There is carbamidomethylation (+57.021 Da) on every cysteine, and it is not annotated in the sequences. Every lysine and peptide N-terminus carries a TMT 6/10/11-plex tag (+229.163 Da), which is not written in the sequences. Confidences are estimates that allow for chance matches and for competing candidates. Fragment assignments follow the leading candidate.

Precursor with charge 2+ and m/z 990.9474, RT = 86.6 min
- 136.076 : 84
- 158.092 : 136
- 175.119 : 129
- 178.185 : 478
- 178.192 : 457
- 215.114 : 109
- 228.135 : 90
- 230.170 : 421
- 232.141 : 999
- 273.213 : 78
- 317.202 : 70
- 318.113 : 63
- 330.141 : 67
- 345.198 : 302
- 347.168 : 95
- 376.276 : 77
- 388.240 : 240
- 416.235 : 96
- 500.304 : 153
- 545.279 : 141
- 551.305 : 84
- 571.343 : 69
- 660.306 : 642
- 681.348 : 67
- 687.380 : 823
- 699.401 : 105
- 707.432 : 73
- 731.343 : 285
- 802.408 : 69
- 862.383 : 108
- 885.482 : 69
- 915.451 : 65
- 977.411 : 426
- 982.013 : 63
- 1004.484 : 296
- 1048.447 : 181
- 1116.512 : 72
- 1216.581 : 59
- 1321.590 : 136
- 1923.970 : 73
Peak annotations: y2 at 232.141 | y7 at 687.380 | b4 at 660.306 | b7 at 977.411 | cleaved tag at 230.170 | b1 at 345.198 | y10 at 1004.484 | b5 at 731.343 | a2 at 388.240 | b8 at 1048.447 | b3 at 545.279 | y13 at 1321.590 | y1-NH3 at 158.092 | y1 at 175.119 | y2-NH3 at 215.114 | b6 at 862.383 | b2 at 416.235 | y3 at 347.168 | int(GAV) at 228.135 | a1 at 317.202 | y8 at 802.408 | y3-NH3 at 330.141 | int(DAM) at 318.113
Candidate: DAEDAMDAMDGAVLDGR
Confidence: 0.99
Modified residues: only the fixed ones; Calculated mass: 1979.8767 Da; Precursor error: +1.8 ppm; Share of listed intensity explained: 74%; Bond coverage: 13 of 16; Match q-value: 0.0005; Source protein: Serine/arginine-rich splicing factor 2 (SRSF2, Q01130); Species: Homo sapiens; Measured neutral mass: 1979.880 Da; Stretches of unproven order: G11-L14

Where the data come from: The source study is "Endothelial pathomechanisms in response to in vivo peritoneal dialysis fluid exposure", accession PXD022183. The sample originates from Homo sapiens. Digestion: trypsin. These are HCD spectra acquired on Q Exactive.